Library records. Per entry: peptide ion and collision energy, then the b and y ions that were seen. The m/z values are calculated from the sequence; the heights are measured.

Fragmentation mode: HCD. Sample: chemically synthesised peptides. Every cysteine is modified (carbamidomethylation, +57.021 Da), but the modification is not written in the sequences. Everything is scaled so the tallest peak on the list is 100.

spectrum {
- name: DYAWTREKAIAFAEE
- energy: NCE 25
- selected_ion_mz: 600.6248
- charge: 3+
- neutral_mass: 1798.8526
| peak_mz | Relative intensity | annotation |
| --- | --- | --- |
| 148.060 | 100.00 | y1 |
| 277.103 | 12.76 | y2 |
| 279.098 | 34.81 | b2 |
| 348.140 | 4.36 | y3 |
| 350.135 | 26.61 | b3 |
| 495.209 | 0.93 | y4 |
| 536.214 | 4.94 | b4 |
| 561.272 | 4.83 | b9++ |
| 566.246 | 0.84 | y5 |
| 582.306 | 1.70 | y10++ |
| 617.814 | 5.46 | b10++ |
| 632.830 | 2.37 | y11++ |
| 637.262 | 2.49 | b5 |
| 653.333 | 13.15 | b11++ |
| 725.870 | 7.88 | y12++ |
| 726.867 | 19.29 | b12++ |
| 761.388 | 19.86 | y13++ |
| 762.386 | 29.52 | b13++ |
| 793.363 | 3.89 | b6 |
| 826.907 | 36.43 | b14++ |
| 922.405 | 5.78 | b7 |
| 1050.500 | 1.96 | b8 |
| 1121.537 | 3.15 | b9 |
| 1234.621 | 1.92 | b10 |
| 1305.659 | 1.76 | b11 |
}

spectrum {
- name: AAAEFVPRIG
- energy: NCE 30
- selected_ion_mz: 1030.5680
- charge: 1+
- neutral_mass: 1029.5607
| peak_mz | Relative intensity | annotation |
| --- | --- | --- |
| 214.119 | 17.11 | b3 |
| 343.161 | 37.67 | b4 |
| 442.277 | 92.14 | y4 |
| 490.230 | 68.16 | b5 |
| 541.346 | 20.83 | y5 |
| 589.298 | 44.87 | b6 |
| 688.414 | 100.00 | y6 |
| 842.452 | 46.56 | b8 |
}

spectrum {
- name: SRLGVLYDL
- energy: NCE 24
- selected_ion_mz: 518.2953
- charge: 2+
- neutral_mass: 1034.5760
| peak_mz | Relative intensity | annotation |
| --- | --- | --- |
| 132.102 | 30.91 | y1 |
| 247.129 | 64.16 | y2 |
| 410.192 | 16.49 | y3 |
| 452.748 | 21.64 | b8++ |
| 513.314 | 27.32 | b5 |
| 523.276 | 6.83 | y4 |
| 626.398 | 66.31 | b6 |
| 789.462 | 100.00 | b7 |
| 904.489 | 55.18 | b8 |
}

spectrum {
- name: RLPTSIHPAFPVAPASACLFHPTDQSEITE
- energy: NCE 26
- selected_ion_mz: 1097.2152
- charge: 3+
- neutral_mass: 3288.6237
| peak_mz | Relative intensity | annotation |
| --- | --- | --- |
| 148.060 | 10.24 | y1 |
| 249.108 | 48.32 | y2 |
| 362.192 | 5.96 | y3 |
| 403.238 | 12.66 | b7++ |
| 451.764 | 5.81 | b8++ |
| 487.283 | 43.77 | b9++ |
| 560.817 | 100.00 | b10++ |
| 609.343 | 10.02 | b11++ |
| 658.877 | 35.89 | b12++ |
| 668.409 | 14.54 | b6 |
| 694.396 | 63.96 | b13++ |
| 742.922 | 3.34 | b14++ |
| 778.441 | 10.64 | b15++ |
| 805.468 | 56.93 | b7 |
| 821.957 | 4.53 | b16++ |
| 937.491 | 4.61 | b18++ |
| 951.931 | 6.65 | y17++ |
| 973.558 | 16.42 | b9 |
| 994.033 | 6.91 | b19++ |
| 1019.453 | 11.43 | y9 |
| 1067.567 | 5.15 | b20++ |
| 1085.510 | 3.80 | y20++ |
| 1120.626 | 32.52 | b10 |
| 1156.512 | 7.67 | y10 |
| 1292.660 | 3.47 | b24++ |
| 1303.580 | 3.85 | y11 |
| 1316.747 | 9.88 | b12 |
| 1387.784 | 17.48 | b13 |
| 1902.854 | 8.12 | y17 |
}

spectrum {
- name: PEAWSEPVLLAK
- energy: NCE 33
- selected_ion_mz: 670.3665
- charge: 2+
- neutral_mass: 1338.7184
| peak_mz | Relative intensity | annotation |
| --- | --- | --- |
| 147.113 | 71.19 | y1 |
| 218.150 | 18.84 | y2 |
| 227.103 | 100.00 | b2 |
| 298.140 | 90.97 | b3 |
| 331.234 | 15.69 | y3 |
| 444.318 | 12.63 | y4 |
| 640.439 | 37.62 | y6 |
| 856.514 | 53.96 | y8 |
| 1042.593 | 40.16 | y9 |
| 1113.630 | 46.12 | y10 |
| 1242.673 | 17.46 | y11 |
}

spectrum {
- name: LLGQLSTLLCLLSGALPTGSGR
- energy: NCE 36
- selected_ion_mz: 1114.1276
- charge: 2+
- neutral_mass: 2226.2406
| peak_mz | Relative intensity | annotation |
| --- | --- | --- |
| 175.119 | 22.63 | y1 |
| 227.175 | 48.12 | b2 |
| 284.197 | 13.01 | b3 |
| 412.255 | 29.27 | b4 |
| 525.340 | 7.23 | b5 |
| 574.294 | 100.00 | y6 |
| 687.378 | 25.66 | y7 |
| 758.416 | 6.22 | y8 |
| 815.437 | 34.45 | y9 |
| 902.469 | 62.01 | y10 |
| 1015.553 | 48.71 | y11 |
| 1128.637 | 31.52 | y12 |
| 1288.668 | 62.35 | y13 |
| 1401.752 | 49.07 | y14 |
| 1514.836 | 22.36 | y15 |
| 1615.884 | 18.44 | y16 |
| 1702.916 | 20.07 | y17 |
}

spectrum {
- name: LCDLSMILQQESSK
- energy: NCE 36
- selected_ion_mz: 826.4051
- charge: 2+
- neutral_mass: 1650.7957
| peak_mz | Relative intensity | annotation |
| --- | --- | --- |
| 147.113 | 8.85 | y1 |
| 234.145 | 14.78 | y2 |
| 274.122 | 36.08 | b2 |
| 321.177 | 25.24 | y3 |
| 389.149 | 100.00 | b3 |
| 450.219 | 24.32 | y4 |
| 502.233 | 5.15 | b4 |
| 532.276 | 1.87 | y9++ |
| 578.278 | 32.64 | y5 |
| 706.337 | 24.77 | y6 |
| 720.305 | 3.02 | b6 |
| 819.421 | 60.84 | y7 |
| 932.505 | 34.77 | y8 |
| 1063.545 | 22.07 | y9 |
| 1150.577 | 36.84 | y10 |
| 1263.661 | 6.38 | y11 |
| 1378.688 | 8.00 | y12 |
}

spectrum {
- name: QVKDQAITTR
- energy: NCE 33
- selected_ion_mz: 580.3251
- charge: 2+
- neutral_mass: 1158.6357
| peak_mz | Relative intensity | annotation |
| --- | --- | --- |
| 175.119 | 13.32 | y1 |
| 228.134 | 11.04 | b2 |
| 276.167 | 8.15 | y2 |
| 377.214 | 21.19 | y3 |
| 466.762 | 51.66 | y8++ |
| 490.298 | 21.26 | y4 |
| 516.296 | 13.01 | y9++ |
| 561.336 | 32.08 | y5 |
| 689.394 | 47.78 | y6 |
| 804.421 | 100.00 | y7 |
| 932.516 | 75.88 | y8 |
}

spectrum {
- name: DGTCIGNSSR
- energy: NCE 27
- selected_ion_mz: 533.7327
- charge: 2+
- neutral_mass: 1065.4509
| peak_mz | Relative intensity | annotation |
| --- | --- | --- |
| 175.119 | 8.69 | y1 |
| 262.151 | 8.01 | y2 |
| 274.103 | 17.92 | b3 |
| 349.183 | 11.20 | y3 |
| 397.185 | 12.03 | y7++ |
| 434.134 | 11.04 | b4 |
| 447.709 | 8.51 | y8++ |
| 520.247 | 100.00 | y5 |
| 633.331 | 43.07 | y6 |
| 793.362 | 31.08 | y7 |
}

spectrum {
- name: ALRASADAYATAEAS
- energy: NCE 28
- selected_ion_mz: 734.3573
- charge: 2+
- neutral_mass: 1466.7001
| peak_mz | Relative intensity | annotation |
| --- | --- | --- |
| 106.050 | 8.29 | y1 |
| 177.087 | 27.00 | y2 |
| 460.235 | 20.78 | b9++ |
| 495.754 | 21.40 | b10++ |
| 546.278 | 52.64 | b11++ |
| 581.796 | 15.69 | b12++ |
| 681.836 | 23.63 | b14++ |
| 756.400 | 53.61 | b8 |
| 919.463 | 50.05 | b9 |
| 990.500 | 100.00 | b10 |
| 1091.548 | 36.82 | b11 |
| 1162.585 | 33.81 | b12 |
| 1291.628 | 26.07 | b13 |
}

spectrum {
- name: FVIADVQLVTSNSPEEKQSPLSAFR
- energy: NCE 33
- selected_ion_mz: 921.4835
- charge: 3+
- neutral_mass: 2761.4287
| peak_mz | Relative intensity | annotation |
| --- | --- | --- |
| 175.119 | 26.44 | y1 |
| 247.144 | 100.00 | b2 |
| 322.187 | 5.29 | y2 |
| 360.228 | 23.82 | b3 |
| 393.224 | 7.32 | y3 |
| 431.265 | 7.43 | b4 |
| 480.257 | 9.40 | y4 |
| 546.292 | 14.76 | b5 |
| 645.361 | 5.19 | b6 |
| 690.393 | 30.49 | y6 |
| 694.862 | 15.81 | y12++ |
| 738.378 | 16.82 | y13++ |
| 773.419 | 9.71 | b7 |
| 777.425 | 27.12 | y7 |
| 795.400 | 13.55 | y14++ |
| 838.916 | 20.28 | y15++ |
| 889.439 | 47.51 | y16++ |
| 905.484 | 19.59 | y8 |
| 938.974 | 44.21 | y17++ |
| 995.516 | 36.08 | y18++ |
| 1033.579 | 18.16 | y9 |
| 1059.545 | 24.26 | y19++ |
| 1085.555 | 7.91 | b20++ |
| 1109.079 | 15.76 | y20++ |
| 1162.621 | 14.16 | y10 |
| 1166.593 | 16.14 | y21++ |
| 1202.111 | 16.42 | y22++ |
| 1258.653 | 13.88 | y23++ |
| 1388.717 | 43.02 | y12 |
| 1475.749 | 18.81 | y13 |
| 1589.792 | 9.74 | y14 |
| 1676.824 | 10.83 | y15 |
| 1777.871 | 13.88 | y16 |
}

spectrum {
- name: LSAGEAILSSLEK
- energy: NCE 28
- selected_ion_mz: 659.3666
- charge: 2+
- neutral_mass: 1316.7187
| peak_mz | Relative intensity | annotation |
| --- | --- | --- |
| 147.113 | 17.61 | y1 |
| 201.123 | 80.91 | b2 |
| 272.160 | 7.09 | b3 |
| 276.155 | 8.81 | y2 |
| 329.182 | 8.88 | b4 |
| 458.225 | 18.86 | b5 |
| 476.271 | 31.13 | y4 |
| 529.262 | 37.57 | b6 |
| 559.309 | 13.45 | y11++ |
| 563.304 | 70.21 | y5 |
| 602.825 | 7.01 | y12++ |
| 642.346 | 20.37 | b7 |
| 676.388 | 95.80 | y6 |
| 755.430 | 9.22 | b8 |
| 789.472 | 69.78 | y7 |
| 860.509 | 100.00 | y8 |
| 989.551 | 27.98 | y9 |
| 1046.573 | 70.36 | y10 |
| 1117.610 | 84.67 | y11 |
| 1204.642 | 48.85 | y12 |
}

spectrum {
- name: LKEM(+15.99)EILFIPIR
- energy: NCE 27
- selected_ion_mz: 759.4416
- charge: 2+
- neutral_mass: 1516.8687
| peak_mz | Relative intensity | annotation |
| --- | --- | --- |
| 175.119 | 20.72 | y1 |
| 242.186 | 37.72 | b2 |
| 371.229 | 19.31 | b3 |
| 385.256 | 100.00 | y3 |
| 498.340 | 33.91 | y4 |
| 518.264 | 10.68 | b4 |
| 638.852 | 6.74 | y10++ |
| 645.408 | 47.71 | y5 |
| 647.307 | 10.79 | b5 |
| 702.900 | 51.17 | y11++ |
| 758.492 | 76.12 | y6 |
| 760.391 | 22.94 | b6 |
| 871.576 | 30.54 | y7 |
| 873.475 | 21.09 | b7 |
| 1000.619 | 21.68 | y8 |
| 1020.543 | 22.34 | b8 |
| 1133.627 | 34.57 | b9 |
| 1147.654 | 22.01 | y9 |
| 1276.697 | 65.23 | y10 |
| 1343.764 | 6.67 | b11 |
}

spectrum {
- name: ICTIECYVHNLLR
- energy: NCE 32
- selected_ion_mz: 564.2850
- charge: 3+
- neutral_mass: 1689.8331
| peak_mz | Relative intensity | annotation |
| --- | --- | --- |
| 175.119 | 16.89 | y1 |
| 274.122 | 37.92 | b2 |
| 288.203 | 6.68 | y2 |
| 326.698 | 11.90 | y5++ |
| 375.170 | 15.38 | b3 |
| 376.232 | 2.13 | y6++ |
| 401.287 | 9.23 | y3 |
| 457.764 | 7.50 | y7++ |
| 515.330 | 41.53 | y4 |
| 537.779 | 45.51 | y8++ |
| 602.301 | 68.85 | y9++ |
| 652.389 | 89.31 | y5 |
| 658.843 | 56.69 | y10++ |
| 709.366 | 100.00 | y11++ |
| 751.457 | 45.75 | y6 |
| 789.382 | 63.23 | y12++ |
| 914.521 | 44.26 | y7 |
| 1074.551 | 50.05 | y8 |
| 1203.594 | 71.97 | y9 |
| 1316.678 | 10.72 | y10 |
}